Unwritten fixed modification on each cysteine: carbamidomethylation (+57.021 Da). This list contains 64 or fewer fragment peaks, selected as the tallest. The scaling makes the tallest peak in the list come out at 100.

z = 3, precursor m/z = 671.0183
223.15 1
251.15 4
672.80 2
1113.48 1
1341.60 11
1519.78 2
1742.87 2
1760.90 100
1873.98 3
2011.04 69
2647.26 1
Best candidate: not identified

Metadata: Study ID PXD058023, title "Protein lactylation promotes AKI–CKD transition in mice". Sample origin: Mus musculus. Sample conditions: material: kidney. Enzyme: trypsin. Instrument of acquisition: timsTOF Pro. These are deconvoluted peaks, so an ion of higher charge, the precursor included, can appear at its 1+ m/z.